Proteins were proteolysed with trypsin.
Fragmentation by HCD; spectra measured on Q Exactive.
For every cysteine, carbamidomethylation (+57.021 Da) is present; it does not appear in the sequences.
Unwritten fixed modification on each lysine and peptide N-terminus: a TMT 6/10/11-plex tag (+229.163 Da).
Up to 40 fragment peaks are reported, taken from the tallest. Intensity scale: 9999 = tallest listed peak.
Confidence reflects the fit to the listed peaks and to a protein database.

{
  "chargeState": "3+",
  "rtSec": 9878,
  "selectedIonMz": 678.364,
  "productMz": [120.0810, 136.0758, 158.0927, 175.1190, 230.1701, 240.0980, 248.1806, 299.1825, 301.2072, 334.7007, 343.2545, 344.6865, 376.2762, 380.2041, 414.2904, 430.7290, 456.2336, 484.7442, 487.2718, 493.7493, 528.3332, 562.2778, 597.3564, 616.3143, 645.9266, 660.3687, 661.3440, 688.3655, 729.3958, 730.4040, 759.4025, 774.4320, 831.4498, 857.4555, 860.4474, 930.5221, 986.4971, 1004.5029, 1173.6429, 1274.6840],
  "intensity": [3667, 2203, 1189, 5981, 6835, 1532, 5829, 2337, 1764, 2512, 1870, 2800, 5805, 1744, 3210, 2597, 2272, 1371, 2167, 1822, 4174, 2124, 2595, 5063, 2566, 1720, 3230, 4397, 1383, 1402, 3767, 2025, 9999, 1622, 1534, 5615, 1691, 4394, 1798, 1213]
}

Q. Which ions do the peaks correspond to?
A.
* 158.0927 = y1-NH3
* 175.1190 = y1
* 230.1701 = cleaved tag
* 301.2072 = b1
* 414.2904 = b2
* 528.3332 = b3
* 562.2778 = y4
* 660.3687 = a4
* 661.3440 = y5
* 688.3655 = b4
* 759.4025 = b5
* 774.4320 = y6
* 831.4498 = y7
* 860.4474 = b6
* 930.5221 = y8
* 986.4971 = b8-H2O
* 1004.5029 = b8
* 1173.6429 = y11
* 1274.6840 = y12

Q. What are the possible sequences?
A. AINCATSGVVGLVNCLR 99%

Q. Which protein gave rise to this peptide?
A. Fatty acid synthase (FASN, P49327), residues 1445 to 1461.

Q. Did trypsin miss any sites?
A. Count: 0.

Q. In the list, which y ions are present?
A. y1, y4, y5, y6, y7, y8, y11 and y12.

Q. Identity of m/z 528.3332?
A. Ion: b3. m/z: 528.3332. Corresponds to the first 3 residues (AIN), charge 1+.